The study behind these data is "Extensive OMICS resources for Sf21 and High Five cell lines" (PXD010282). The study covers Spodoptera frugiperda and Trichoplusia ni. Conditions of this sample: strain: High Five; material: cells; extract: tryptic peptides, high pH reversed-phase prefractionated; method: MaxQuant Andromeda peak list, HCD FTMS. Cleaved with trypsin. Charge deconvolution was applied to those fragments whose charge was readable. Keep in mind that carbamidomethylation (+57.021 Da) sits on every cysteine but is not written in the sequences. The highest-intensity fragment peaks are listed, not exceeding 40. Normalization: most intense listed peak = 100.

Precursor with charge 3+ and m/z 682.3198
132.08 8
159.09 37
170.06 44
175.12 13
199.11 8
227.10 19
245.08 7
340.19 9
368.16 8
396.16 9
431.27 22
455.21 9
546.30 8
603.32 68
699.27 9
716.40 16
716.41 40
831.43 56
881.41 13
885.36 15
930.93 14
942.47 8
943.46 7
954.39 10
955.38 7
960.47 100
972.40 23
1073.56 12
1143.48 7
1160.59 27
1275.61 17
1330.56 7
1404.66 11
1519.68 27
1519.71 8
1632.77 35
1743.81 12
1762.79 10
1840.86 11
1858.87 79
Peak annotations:
W immonium	159.09
y1	175.12
int(PE-CO)	199.11
int(PE)	227.10
int(DE)	245.08
y3	431.27
int(PEID)	455.21
y4	546.30
y5	603.32
y6	716.40
y7	831.43
y15++	881.41
b7	885.36
y8-H2O	942.47
y8-NH3	943.46
b8-H2O	954.39
y8	960.47
b8	972.40
y9	1073.56
y10	1160.59
y11	1275.61
y12	1404.66
y13	1519.68
y14	1632.77
y15-H2O	1743.81
y16-H2O	1840.86
y16	1858.87
Candidate peptides:
- WPEIDEDSIEDLGDQKR, near certain, 99%
Modifications: none | Elemental formula: C87H133N23O34 | Monoisotopic mass: 2043.9385 Da | Precursor mass error: -0.5 ppm | Matched intensity: 79% | Bonds covered: 15 of 16